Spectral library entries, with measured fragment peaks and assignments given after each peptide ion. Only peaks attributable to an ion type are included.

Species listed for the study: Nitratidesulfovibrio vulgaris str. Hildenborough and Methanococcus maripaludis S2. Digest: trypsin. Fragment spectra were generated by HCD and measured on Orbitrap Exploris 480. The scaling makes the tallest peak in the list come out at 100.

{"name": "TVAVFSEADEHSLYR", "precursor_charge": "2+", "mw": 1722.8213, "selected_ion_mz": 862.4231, "mz_array": [110.072, 120.081, 143.119, 171.113, 173.129, 175.120, 201.124, 272.162, 338.184, 343.236, 371.230, 451.268, 500.290, 538.302, 603.775, 668.307, 675.361, 677.310, 717.840, 726.844, 762.364, 804.404, 853.419, 919.432, 990.469, 1119.512, 1188.526, 1206.544, 1335.602, 1353.613, 1452.682, 1523.720], "intensity_array": [5, 8, 9, 6, 38, 13, 45, 86, 7, 14, 23, 5, 4, 12, 10, 4, 16, 30, 4, 16, 30, 22, 5, 20, 34, 26, 4, 76, 6, 100, 17, 22], "assignment": ["imm H", "imm F", "int. VA-CO", "int. VA", "a2", "y1", "b2", "b3", "y2", "a4", "b4", "y3", "b5-H2O", "y4", "y10(2+)", "y11-H2O(2+)", "y5", "y11(2+)", "y12-H2O(2+)", "y12(2+)", "y13(2+)", "y6", "precursor-H2O(2+)", "y7", "y8", "y9", "y10-H2O", "y10", "y11-H2O", "y11", "y12", "y13"]}
Reliability: 99%

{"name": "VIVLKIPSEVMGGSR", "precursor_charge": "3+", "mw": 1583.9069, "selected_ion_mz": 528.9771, "mz_array": [104.053, 175.120, 185.165, 213.160, 242.186, 341.256, 355.268, 376.195, 454.339, 460.219, 507.235, 580.807, 606.307, 822.367, 919.432, 1032.513, 1160.589], "intensity_array": [8, 8, 54, 26, 10, 7, 6, 26, 24, 7, 28, 6, 7, 5, 100, 17, 5], "assignment": ["imm M", "y1", "a2", "b2", "int. LK", "int. VLK", "int. LKI", "y4", "int. IVLK", "y9(2+)", "y5", "y11(2+)", "y6", "y8", "y9", "y10", "y11"]}
Reliability: 99%

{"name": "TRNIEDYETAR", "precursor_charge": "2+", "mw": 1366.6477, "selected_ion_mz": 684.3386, "mz_array": [158.093, 175.120, 241.131, 347.205, 355.172, 614.329, 639.312, 675.335, 729.355, 754.340, 883.388, 996.472, 1021.461, 1110.514, 1193.552], "intensity_array": [16, 40, 18, 23, 14, 18, 100, 81, 93, 25, 23, 17, 32, 40, 16], "assignment": ["y1-NH3", "y1", "b2-NH3", "y3", "b3-NH3", "b5", "y5", "precursor-H2O(2+)", "b6", "y6", "y7", "y8", "b8", "y9", "b10"]}
Reliability: 99%

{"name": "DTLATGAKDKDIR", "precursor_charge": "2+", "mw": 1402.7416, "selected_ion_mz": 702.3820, "mz_array": [175.120, 201.123, 217.083, 229.121, 271.178, 288.204, 312.156, 315.171, 330.170, 386.205, 401.209, 403.234, 502.285, 531.325, 537.799, 644.868, 693.375, 774.451, 902.508, 1003.560, 1074.604, 1098.545, 1116.561], "intensity_array": [100, 15, 7, 6, 8, 68, 13, 7, 10, 39, 6, 6, 11, 7, 8, 7, 13, 6, 18, 18, 13, 5, 36], "assignment": ["y1", "int. DI-CO", "b2", "int. DI", "y2-NH3", "y2", "b3-H2O", "int. AKD", "b3", "y3-NH3", "b4", "y3", "y9(2+)", "y4", "y10(2+)", "y12(2+)", "precursor-H2O(2+)", "y6", "y8", "y9", "y10", "b11-H2O", "b11"]}
Reliability: 99%